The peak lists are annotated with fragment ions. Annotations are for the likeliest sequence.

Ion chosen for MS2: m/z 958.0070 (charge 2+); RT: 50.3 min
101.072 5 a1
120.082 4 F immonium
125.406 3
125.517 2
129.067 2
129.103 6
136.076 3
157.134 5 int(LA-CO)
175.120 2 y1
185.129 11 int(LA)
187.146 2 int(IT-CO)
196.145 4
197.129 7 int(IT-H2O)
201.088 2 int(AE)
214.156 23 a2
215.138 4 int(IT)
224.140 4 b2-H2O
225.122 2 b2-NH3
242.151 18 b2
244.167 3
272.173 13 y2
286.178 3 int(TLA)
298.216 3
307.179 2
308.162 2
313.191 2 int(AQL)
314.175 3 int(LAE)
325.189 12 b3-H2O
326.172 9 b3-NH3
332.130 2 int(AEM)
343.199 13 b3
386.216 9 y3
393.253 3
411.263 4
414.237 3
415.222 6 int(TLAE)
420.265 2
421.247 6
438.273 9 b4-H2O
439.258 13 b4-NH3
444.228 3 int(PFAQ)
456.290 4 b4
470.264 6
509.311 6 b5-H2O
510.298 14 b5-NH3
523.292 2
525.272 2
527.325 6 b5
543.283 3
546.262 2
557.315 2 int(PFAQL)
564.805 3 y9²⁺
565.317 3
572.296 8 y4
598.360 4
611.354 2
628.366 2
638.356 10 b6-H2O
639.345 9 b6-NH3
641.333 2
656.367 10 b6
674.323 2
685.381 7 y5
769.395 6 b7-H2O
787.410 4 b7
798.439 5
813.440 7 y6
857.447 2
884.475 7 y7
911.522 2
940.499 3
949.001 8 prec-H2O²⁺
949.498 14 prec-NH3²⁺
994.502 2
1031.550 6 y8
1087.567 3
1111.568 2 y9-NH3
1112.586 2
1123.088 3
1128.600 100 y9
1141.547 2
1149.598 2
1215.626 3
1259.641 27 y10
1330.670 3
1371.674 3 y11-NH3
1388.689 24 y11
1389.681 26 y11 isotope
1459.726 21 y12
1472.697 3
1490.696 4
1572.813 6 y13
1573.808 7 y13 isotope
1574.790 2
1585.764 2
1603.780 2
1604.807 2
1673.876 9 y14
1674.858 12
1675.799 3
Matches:
1) QITLAEMPFAQLWNPR [99%]
Mods: none | Molecular formula: C88H135N23O23S | Theoretical neutral mass: 1913.9822 Da | Error: +9.0 ppm | Explained intensity: 79% | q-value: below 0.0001 | Organism: Nitratidesulfovibrio vulgaris

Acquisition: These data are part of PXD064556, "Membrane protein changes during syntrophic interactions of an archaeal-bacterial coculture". The study covers Nitratidesulfovibrio vulgaris str. Hildenborough and Methanococcus maripaludis S2. Sample conditions: material: whole cells; medium: CCMA medium, anaerobic, 37 °C; time: stationary phase. The sample was digested using trypsin. How were the spectra acquired? On Orbitrap Exploris 480, using HCD.